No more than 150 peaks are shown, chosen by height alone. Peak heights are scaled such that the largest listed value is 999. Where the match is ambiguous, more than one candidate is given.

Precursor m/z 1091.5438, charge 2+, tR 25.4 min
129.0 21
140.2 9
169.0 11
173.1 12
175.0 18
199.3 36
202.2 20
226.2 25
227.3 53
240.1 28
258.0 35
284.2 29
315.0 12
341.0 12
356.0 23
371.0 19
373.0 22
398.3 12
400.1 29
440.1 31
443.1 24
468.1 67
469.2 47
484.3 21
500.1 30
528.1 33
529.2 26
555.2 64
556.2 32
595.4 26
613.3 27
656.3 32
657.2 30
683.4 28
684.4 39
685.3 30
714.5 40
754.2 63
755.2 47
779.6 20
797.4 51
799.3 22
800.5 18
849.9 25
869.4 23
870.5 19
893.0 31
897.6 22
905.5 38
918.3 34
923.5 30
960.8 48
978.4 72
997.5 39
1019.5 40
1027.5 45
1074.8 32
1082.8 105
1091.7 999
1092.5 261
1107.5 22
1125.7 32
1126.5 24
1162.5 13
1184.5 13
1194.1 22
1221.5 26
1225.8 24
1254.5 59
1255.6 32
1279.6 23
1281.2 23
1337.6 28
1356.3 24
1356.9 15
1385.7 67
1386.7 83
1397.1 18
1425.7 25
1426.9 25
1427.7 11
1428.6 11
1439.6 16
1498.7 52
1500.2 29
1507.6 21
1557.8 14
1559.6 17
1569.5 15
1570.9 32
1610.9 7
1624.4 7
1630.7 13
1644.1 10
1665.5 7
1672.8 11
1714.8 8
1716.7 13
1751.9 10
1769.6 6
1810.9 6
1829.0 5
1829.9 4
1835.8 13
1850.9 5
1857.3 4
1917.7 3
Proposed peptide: LLEQEALMEQQDAKSPSHK
ID confidence: almost certain
Next best: none found
Modifications: none
Elemental formula: C92H152N26O33S
Matched intensity: 28%
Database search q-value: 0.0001
Source protein: Formin-like protein 2 (Fmnl2, A2APV2)
Residues whose order the peaks leave open: H18-K19
Peak annotations: 129.0 [y1-18] | 199.3 [a2] | 227.3 [b2] | 284.2 [y2] | 356.0 [b3] | 371.0 [y3] | 468.1 [y4] | 484.3 [b4] | 555.2 [y5] | 595.4 [b5-18] | 613.3 [b5] | 656.3 [a6] | 683.4 [y6] | 684.4 [b6] | 754.2 [y7] | 797.4 [b7] | 849.9 [y15^2] | 869.4 [y8] | 978.4 [y17^2] | 997.5 [y9] | 1082.8 [precursor-18^2] | 1107.5 [y10-18] | 1125.7 [y10] | 1126.5 [y10+i] | 1254.5 [y11] | 1255.6 [y11+i] | 1385.7 [y12] | 1498.7 [y13] | 1610.9 [b14-17] | 1714.8 [b15]

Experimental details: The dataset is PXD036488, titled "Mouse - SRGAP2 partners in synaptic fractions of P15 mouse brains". In terms of species, the sample is from Mus musculus. Experimental condition: strain: Swiss; material: brain synaptic membrane fraction; time: postnatal day 15; extract: co-immunoprecipitation, on-bead tryptic digest. The protease used was trypsin. Instrument: Orbitrap Fusion; fragmentation: HCD. MS2 resolution: low (0.5 m/z tolerance).